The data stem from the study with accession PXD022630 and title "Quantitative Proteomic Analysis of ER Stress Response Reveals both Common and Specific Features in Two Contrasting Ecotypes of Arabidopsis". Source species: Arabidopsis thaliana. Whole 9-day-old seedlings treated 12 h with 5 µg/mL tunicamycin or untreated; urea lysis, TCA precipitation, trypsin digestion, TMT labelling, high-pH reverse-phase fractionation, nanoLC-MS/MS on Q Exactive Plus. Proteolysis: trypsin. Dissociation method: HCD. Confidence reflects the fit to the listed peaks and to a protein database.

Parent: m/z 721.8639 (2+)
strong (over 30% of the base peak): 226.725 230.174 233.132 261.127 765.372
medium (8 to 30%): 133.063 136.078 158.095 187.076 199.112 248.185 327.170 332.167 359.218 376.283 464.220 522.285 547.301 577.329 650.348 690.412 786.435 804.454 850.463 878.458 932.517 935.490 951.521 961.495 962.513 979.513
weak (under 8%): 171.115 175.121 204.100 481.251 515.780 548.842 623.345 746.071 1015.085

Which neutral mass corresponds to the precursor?
1441.713 Da, found by subtracting 1.00728 from the m/z and multiplying the difference by 2.

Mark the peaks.
y1 at 133.063 | y2 at 204.100 | y4 at 464.220 | b1 at 359.218 | b2 at 522.285 | b3 at 650.348 | b4 at 765.372 | b5 at 878.458 | b6 at 979.513 | y2-NH3 at 187.076 | b6-H2O at 961.495 | a5 at 850.463 | a6 at 951.521 | int PYA at 332.167 | imm(Y) at 136.078 | whole tag at 230.174 | b6-H2O 13C at 962.513

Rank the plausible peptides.
[TMT6plex]-EYQDLTPYAN
Reliability: 99%

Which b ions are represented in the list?
b1, b2, b3, b4, b5 and b6.

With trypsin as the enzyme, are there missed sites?
It has none.